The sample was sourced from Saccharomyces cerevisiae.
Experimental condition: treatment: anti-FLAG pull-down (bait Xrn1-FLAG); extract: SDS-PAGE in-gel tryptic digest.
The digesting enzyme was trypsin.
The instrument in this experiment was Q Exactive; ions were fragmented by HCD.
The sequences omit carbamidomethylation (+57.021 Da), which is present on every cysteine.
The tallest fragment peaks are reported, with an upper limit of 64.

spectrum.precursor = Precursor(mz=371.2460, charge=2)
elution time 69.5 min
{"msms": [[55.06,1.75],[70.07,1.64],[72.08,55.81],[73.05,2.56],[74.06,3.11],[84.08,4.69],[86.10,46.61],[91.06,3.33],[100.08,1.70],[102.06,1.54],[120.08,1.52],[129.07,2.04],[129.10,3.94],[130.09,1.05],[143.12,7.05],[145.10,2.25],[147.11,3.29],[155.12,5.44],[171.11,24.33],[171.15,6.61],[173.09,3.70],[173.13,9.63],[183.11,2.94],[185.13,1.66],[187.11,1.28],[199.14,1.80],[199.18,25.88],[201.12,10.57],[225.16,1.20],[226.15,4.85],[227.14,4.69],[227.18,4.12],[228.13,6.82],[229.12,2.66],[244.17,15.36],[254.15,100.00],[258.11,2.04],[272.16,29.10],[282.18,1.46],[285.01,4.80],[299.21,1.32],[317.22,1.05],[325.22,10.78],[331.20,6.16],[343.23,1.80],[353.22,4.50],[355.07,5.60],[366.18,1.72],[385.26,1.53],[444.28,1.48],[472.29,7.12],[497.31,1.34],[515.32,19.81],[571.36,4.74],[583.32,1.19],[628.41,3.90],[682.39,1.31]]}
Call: LIALSPK
Reliability: 99%
Precursor error: -2.9 ppm | Cleavages seen: 6 of 6 | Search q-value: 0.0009 | Organism: Saccharomyces cerevisiae | Neutral mass: 740.477 Da | Order not shown by the fragments: none
Matched peaks: 147.11 (y1) | 244.17 (y2) | 331.20 (y3) | 444.28 (y4) | 515.32 (y5) | 628.41 (y6) | 227.18 (b2) | 129.10 (y1-H2O) | 130.09 (y1-NH3) | 226.15 (y2-H2O) | 227.14 (y2-NH3) | 497.31 (y5-H2O) | 199.18 (a2) | 254.15 (int ALS-H2O) | 272.16 (int ALS) | 70.07 (Imm-P) | 84.08 (Imm-K-NH3) | 86.10 (Imm-L/I)